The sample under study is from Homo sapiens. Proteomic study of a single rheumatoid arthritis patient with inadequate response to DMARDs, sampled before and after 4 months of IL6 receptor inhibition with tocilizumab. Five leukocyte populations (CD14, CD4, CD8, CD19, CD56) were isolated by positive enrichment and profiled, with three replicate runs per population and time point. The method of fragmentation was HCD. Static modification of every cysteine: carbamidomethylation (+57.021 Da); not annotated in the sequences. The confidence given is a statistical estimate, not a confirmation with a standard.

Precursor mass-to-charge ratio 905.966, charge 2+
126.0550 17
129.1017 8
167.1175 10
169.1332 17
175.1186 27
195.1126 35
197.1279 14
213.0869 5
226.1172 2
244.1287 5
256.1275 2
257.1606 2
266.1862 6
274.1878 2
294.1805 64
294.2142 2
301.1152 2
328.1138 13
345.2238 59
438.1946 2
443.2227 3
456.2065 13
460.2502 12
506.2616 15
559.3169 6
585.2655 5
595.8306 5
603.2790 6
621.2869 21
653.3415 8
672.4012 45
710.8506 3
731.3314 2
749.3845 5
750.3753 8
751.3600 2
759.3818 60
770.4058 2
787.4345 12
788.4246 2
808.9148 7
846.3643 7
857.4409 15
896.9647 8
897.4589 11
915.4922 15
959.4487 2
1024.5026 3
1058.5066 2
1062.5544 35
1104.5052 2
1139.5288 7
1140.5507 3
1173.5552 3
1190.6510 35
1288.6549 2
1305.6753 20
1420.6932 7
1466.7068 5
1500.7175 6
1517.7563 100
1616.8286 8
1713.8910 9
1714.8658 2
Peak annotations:
- 175.12: y1 +R
- 274.19: y2 +V
- 345.22: y3 +A
- 460.25: y4 +D
- 559.32: y5 +V
- 672.40: y6 +L
- 787.43: y7 +D
- 915.49: y8 +Q
- 1062.55: y9 +F
- 1190.65: y10 +K
- 595.83: y10++
- 1305.68: y11 +D
- 653.34: y11++
- 1420.69: y12 +D
- 710.85: y12++
- 1517.76: y13 +P
- 759.38: y13++
- 1616.83: y14 +V
- 808.91: y14++
- 1713.89: y15 +P
- 857.44: y15++
- 195.11: b2 +PP
- 294.18: b3 +V
- 506.26: b5 +PD
- 621.29: b6 +D
- 749.38: b7 +K
- 1024.50: b9 +FQ
- 1139.53: b10 +D
- 1466.71: b13 +LVD
- 257.16: y2-NH3
- 443.22: y4-NH3
- 770.41: y7-NH3
- 1288.65: y11-NH3
- 1500.72: y13-NH3
- 750.38: y13-H2O++
- 603.28: b6-H2O
- 167.12: a2
- 266.19: a3
- 896.96: parent-H2O++
- 897.46: parent-NH3++
- 169.13: internal PV-CO
- 197.13: internal PV
- 213.09: internal PD
- 244.13: internal DK
- 328.11: internal PDD
- 456.21: internal PDDK
- 731.33: internal PDDKFQ
Putative IDs:
* PPVPDDKFQDLVDAVR, 99%
PTMs: none
Formula: C81H127N21O26
Cleavages seen: 15 of 15
Organism: Homo sapiens
Neutral mass: 1809.917 Da